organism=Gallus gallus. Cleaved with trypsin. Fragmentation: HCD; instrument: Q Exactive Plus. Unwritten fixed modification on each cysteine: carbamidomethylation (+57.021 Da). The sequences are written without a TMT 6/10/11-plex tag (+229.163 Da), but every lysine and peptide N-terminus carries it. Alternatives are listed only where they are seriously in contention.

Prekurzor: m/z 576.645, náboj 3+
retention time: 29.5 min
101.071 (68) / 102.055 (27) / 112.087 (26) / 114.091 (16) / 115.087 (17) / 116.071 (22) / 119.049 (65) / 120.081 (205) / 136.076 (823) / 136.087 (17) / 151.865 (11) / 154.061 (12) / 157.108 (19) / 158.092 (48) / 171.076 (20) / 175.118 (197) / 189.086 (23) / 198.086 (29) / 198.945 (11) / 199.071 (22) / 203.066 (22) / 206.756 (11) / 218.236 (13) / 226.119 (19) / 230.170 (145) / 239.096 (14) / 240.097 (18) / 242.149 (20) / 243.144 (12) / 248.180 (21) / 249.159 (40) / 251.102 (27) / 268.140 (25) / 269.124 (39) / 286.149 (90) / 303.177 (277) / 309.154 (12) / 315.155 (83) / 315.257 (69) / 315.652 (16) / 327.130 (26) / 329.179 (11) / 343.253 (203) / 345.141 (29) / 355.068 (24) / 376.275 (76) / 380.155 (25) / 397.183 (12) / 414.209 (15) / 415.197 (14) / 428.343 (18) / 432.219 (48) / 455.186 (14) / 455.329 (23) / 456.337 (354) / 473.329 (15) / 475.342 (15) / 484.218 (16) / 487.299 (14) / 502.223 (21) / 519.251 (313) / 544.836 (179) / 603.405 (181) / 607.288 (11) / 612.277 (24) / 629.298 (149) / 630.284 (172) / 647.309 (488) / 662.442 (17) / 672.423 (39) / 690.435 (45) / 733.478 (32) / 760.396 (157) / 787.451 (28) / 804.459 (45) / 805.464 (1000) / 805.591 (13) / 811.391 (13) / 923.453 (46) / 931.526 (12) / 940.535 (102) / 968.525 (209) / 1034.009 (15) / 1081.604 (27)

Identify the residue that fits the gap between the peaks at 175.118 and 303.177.
A difference of 128.059 is observed; it matches glutamine (Q), residue mass 128.059.

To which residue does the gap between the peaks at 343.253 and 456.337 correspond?
The interval measures 113.084 and matches leucine or isoleucine (L/I), residue mass 113.084.

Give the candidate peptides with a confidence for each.
* LLFSDYIQSEQR: very high, 99%

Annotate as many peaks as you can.
175.118 (y1); 303.177 (y2); 432.219 (y3); 519.251 (y4); 647.309 (y5); 760.396 (y6); 923.453 (y7); 343.253 (b1); 456.337 (b2); 603.405 (b3); 690.435 (b4); 805.464 (b5); 968.525 (b6); 1081.604 (b7); 157.108 (y1-H2O); 158.092 (y1-NH3); 286.149 (y2-NH3); 414.209 (y3-H2O); 415.197 (y3-NH3); 502.223 (y4-NH3); 629.298 (y5-H2O); 630.284 (y5-NH3); 315.155 (y5-H2O++); 672.423 (b4-H2O); 787.451 (b5-H2O); 315.257 (a1); 428.343 (a2); 662.442 (a4); 940.535 (a6); 203.066 (internal-SD); 242.149 (internal-IQ); 327.130 (internal-QSE-H2O); 329.179 (internal-IQS); 345.141 (internal-QSE); 101.071 (Imm-Q); 102.055 (Imm-E); 112.087 (Imm-R-NH3); 120.081 (Imm-F); 136.076 (Imm-Y); 230.170 (cleaved tag)

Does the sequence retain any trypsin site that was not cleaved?
No site was missed.

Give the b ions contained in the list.
b1, b2, b3, b4, b5, b6 and b7.

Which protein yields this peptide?
Epiplakin 1 (LOC121109863, A0A8V0XU44), residues 557 to 568.

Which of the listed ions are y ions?
y1, y2, y3, y4, y5, y6 and y7.